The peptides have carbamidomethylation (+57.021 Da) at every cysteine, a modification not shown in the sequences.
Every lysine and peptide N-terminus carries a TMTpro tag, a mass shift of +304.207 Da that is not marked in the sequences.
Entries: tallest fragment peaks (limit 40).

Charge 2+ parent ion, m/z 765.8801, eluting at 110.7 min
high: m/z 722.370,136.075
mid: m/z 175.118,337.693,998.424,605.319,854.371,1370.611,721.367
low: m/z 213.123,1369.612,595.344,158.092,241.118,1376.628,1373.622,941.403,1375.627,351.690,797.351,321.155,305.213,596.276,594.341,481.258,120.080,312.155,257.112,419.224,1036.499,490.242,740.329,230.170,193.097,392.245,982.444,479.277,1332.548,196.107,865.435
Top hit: CTSAEEFVQR
Certainty: 0.60
Ion assignments: 120.080 [Imm-F], 158.092 [y(1)-NH3], 175.118 [y(1)], 305.213 [cleaved tag], 982.444 [b(6)]

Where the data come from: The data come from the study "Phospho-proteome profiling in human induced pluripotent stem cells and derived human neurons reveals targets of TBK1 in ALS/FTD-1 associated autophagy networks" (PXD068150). Taxonomy: Homo sapiens. Conditions of this sample: method: TMTpro 18-plex, Orbitrap HCD MS2. Enzymatic digestion was performed using trypsin. Method used for fragmentation: HCD.